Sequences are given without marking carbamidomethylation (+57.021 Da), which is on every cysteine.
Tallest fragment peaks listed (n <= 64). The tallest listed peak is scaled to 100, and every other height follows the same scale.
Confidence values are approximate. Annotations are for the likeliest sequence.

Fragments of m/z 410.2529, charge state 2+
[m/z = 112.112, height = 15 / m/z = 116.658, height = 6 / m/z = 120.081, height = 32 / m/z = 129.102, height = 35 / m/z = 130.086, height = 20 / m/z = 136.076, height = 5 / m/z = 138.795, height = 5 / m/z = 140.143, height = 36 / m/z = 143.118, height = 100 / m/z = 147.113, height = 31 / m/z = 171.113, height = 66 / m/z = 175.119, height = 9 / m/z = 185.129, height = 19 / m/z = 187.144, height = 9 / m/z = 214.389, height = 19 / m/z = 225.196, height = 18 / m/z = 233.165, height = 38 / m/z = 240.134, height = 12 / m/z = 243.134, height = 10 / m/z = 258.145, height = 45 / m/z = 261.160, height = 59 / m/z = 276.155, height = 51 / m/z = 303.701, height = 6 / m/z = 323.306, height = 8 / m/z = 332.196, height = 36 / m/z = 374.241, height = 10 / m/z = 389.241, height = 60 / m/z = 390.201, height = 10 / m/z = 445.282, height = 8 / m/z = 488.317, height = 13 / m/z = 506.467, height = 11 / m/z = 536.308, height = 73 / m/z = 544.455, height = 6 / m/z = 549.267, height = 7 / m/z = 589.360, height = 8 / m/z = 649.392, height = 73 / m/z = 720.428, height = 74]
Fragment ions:
m/z 147.113: y1
m/z 276.155: y2
m/z 389.241: y3
m/z 536.308: y4
m/z 649.392: y5
m/z 720.428: y6
m/z 171.113: b2
m/z 129.102: y1-H2O
m/z 130.086: y1-NH3
m/z 258.145: y2-H2O
m/z 143.118: a2
m/z 185.129: internal-AI
m/z 233.165: internal-IF-CO
m/z 243.134: internal-IE
m/z 261.160: internal-IF
m/z 332.196: internal-AIF
m/z 374.241: internal-IFI
m/z 390.201: internal-FIE
m/z 445.282: internal-AIFI
m/z 120.081: imm. F
Ranked matches:
  VAIFIEK	99%
Theoretical neutral mass: 818.4902 Da
Intensity explained: 82%
Cleavages seen: 6 of 6
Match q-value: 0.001
Protein match: Protein RCC2 (RCC2, Q9P258)
Residues: 312-318
Order not fixed by the main ion series: none

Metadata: Biological source: Homo sapiens. Sample conditions: material: nuclear extract; genotype: doxycycline-inducible 3xFlag-VCX3A; extract: anti-Flag immunoprecipitate. Peptides were produced with trypsin as the protease. How were the spectra acquired? On Q Exactive HF, using HCD.